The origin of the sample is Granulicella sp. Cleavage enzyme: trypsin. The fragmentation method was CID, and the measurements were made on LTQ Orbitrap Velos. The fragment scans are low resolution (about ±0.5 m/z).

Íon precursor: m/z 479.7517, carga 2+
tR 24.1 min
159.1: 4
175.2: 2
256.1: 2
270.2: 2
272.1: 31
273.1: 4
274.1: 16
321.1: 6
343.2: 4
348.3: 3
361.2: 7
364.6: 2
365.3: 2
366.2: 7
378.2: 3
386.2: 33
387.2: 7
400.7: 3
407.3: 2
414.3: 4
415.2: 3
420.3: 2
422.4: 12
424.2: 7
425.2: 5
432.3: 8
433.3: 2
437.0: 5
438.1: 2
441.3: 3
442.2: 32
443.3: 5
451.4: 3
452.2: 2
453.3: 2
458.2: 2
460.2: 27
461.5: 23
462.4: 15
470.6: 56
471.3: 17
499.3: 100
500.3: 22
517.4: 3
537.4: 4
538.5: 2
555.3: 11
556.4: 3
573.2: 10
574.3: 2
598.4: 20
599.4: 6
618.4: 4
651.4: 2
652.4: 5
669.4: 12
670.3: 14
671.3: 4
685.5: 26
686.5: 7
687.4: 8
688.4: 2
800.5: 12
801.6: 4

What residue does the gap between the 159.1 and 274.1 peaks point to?
The two peaks differ by 115.0; this matches aspartate (D), residue mass 115.0.

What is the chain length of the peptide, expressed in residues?
Residue count: 9.

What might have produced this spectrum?
TGDSVLNPR
Match probability: 0.99

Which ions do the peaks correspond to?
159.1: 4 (b2)
175.2: 2 (y1)
256.1: 2 (b3-H2O)
270.2: 2 (?)
272.1: 31 (y2)
273.1: 4 (?)
274.1: 16 (b3)
321.1: 6 (?)
343.2: 4 (?)
348.3: 3 (?)
361.2: 7 (b4)
364.6: 2 (?)
365.3: 2 (?)
366.2: 7 (?)
378.2: 3 (?)
386.2: 33 (y3)
387.2: 7 (y3+i)
400.7: 3 (?)
407.3: 2 (?)
414.3: 4 (?)
415.2: 3 (?)
420.3: 2 (?)
422.4: 12 (?)
424.2: 7 (?)
425.2: 5 (?)
432.3: 8 (a5)
433.3: 2 (?)
437.0: 5 (?)
438.1: 2 (?)
441.3: 3 (?)
442.2: 32 (b5-H2O)
443.3: 5 (b5-H2O+i)
451.4: 3 (?)
452.2: 2 (?)
453.3: 2 (?)
458.2: 2 (?)
460.2: 27 (b5)
461.5: 23 (?)
462.4: 15 (?)
470.6: 56 (parent-H2O²⁺)
471.3: 17 (?)
499.3: 100 (y4)
500.3: 22 (y4+i)
517.4: 3 (?)
537.4: 4 (?)
538.5: 2 (?)
555.3: 11 (b6-H2O)
556.4: 3 (b6-H2O+i)
573.2: 10 (b6)
574.3: 2 (b6+i)
598.4: 20 (y5)
599.4: 6 (y5+i)
618.4: 4 (?)
651.4: 2 (?)
652.4: 5 (?)
669.4: 12 (b7-H2O)
670.3: 14 (b7-NH3)
671.3: 4 (b7-NH3+i)
685.5: 26 (y6)
686.5: 7 (y6+i)
687.4: 8 (b7)
688.4: 2 (b7+i)
800.5: 12 (y7)
801.6: 4 (y7+i)

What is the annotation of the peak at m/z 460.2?
That's b5 at m/z 460.2, in other words the first 5 residues (TGDSV), charge 1+.

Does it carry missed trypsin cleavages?
It has none.

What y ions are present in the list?
y1, y2, y3, y4, y5, y6 and y7.